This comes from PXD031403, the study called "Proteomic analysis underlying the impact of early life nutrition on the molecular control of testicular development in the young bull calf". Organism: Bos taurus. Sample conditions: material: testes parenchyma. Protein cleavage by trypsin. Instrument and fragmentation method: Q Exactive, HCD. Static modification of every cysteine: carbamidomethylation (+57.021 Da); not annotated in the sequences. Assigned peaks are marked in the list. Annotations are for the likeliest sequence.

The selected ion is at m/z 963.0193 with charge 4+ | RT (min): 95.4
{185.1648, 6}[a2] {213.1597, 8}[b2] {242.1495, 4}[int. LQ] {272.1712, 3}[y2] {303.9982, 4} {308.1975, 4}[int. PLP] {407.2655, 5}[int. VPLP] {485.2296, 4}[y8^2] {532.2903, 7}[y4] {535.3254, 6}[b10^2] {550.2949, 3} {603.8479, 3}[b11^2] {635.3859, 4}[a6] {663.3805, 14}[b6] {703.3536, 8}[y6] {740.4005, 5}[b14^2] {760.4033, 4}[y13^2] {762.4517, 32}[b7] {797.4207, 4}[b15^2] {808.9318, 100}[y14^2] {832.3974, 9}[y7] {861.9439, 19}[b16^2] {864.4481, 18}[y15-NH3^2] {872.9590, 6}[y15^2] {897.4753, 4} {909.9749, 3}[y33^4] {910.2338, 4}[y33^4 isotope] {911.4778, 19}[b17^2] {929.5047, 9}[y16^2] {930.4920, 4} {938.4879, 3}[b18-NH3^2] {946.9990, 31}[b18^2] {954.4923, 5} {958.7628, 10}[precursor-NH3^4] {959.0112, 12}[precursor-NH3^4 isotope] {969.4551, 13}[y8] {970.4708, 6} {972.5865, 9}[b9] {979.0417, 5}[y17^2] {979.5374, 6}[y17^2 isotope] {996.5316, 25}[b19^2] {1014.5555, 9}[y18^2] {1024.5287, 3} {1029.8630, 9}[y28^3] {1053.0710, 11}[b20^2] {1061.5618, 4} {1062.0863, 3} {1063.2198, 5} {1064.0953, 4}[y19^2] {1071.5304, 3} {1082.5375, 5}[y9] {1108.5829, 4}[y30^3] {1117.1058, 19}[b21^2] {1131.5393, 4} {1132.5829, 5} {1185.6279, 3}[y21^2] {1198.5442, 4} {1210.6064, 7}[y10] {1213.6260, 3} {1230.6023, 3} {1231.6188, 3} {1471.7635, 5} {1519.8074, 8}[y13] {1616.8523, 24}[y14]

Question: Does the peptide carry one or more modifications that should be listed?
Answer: No, none to report.

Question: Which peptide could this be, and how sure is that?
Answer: {"VLLEAHVPLPHGTDNEVAVLQPPLVQLHEGNPYPR": "confident, 99%"}